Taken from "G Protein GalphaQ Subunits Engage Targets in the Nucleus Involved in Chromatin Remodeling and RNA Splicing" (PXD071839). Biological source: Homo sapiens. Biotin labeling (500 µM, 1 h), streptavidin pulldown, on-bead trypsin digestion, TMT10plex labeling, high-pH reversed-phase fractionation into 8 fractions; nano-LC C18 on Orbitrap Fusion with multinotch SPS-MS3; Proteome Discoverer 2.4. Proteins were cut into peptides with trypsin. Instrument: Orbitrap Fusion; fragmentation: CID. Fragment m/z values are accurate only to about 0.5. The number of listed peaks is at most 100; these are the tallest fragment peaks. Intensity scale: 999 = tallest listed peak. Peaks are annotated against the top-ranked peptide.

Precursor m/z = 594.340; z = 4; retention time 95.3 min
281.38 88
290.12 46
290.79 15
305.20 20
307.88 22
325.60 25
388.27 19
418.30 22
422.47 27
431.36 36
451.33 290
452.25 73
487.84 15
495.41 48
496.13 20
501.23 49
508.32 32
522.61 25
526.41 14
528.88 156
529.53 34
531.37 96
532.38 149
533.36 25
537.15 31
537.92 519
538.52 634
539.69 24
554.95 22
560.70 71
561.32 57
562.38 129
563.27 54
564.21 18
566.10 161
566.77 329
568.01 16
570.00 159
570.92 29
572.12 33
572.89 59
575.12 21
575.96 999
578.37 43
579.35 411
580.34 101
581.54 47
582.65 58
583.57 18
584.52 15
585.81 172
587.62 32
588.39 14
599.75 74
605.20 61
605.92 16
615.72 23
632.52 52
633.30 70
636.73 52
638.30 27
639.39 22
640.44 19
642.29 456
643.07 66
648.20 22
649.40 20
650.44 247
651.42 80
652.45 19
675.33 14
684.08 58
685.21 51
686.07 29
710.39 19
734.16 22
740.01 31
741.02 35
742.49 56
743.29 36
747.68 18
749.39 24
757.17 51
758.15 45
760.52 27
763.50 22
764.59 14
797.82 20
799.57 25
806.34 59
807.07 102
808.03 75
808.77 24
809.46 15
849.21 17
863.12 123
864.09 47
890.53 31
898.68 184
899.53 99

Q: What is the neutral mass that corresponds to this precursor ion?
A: Taking the proton mass 1.00728 off the m/z and then multiplying by 4 gives 2373.331 Da.

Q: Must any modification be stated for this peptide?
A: Yes, a TMTpro tag on the N-terminus and a TMTpro tag on K15.

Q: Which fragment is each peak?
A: 451.33 = y1 +K(tmtpro), 579.35 = y2 +Q, 650.44 = y3 +A, 763.50 = y4 +L, 418.30 = b1 +(tmtpro)-L, 531.37 = b2 +I, 760.52 = b4 +TQ, 537.92 = b11+++, 575.96 = b12+++ +L, 898.68 = b13++ +A, 642.29 = b14+++ +Q, 562.38 = y2-NH3, 863.12 = b12++ or y12-H2O++, 452.25 = y1 M+1, 563.27 = y2-NH3 M+1, 580.34 = y2 M+1, 651.42 = y3 M+1

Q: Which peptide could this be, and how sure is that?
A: (tmtpro)-LITQTFSHHNQLAQK(tmtpro) (99%)

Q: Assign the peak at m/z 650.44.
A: Ion y3 is the peak at m/z 650.44: the last 3 residues (AQK), charge 1+.

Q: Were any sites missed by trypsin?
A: Missed cleavages: none.